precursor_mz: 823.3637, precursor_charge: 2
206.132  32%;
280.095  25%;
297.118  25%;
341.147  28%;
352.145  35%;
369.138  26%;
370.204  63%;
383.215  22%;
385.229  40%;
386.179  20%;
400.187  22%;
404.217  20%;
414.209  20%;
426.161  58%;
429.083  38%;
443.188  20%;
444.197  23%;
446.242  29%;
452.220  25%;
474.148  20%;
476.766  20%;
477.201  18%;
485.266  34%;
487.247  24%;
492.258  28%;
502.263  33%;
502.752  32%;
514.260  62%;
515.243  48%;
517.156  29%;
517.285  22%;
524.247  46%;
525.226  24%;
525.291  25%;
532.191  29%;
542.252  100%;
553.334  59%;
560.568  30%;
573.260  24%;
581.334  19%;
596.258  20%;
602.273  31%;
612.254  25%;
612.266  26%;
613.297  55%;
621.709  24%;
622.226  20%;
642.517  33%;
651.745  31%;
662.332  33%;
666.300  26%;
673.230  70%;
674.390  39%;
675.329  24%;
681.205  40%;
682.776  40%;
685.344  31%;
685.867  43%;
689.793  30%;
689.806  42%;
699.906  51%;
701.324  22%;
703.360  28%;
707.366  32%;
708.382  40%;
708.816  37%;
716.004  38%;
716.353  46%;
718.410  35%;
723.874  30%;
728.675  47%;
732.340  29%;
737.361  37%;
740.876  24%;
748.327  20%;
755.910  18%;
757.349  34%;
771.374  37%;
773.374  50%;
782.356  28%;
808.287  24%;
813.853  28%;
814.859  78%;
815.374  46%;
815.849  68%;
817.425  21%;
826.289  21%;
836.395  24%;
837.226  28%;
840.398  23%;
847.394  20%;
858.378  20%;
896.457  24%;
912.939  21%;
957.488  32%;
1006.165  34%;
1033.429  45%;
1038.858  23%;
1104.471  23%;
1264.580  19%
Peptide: not identified
Neutral mass: 1644.713 Da

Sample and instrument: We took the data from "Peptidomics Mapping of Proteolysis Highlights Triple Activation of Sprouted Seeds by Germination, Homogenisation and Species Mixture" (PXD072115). Note that the instrument was timsTOF Pro.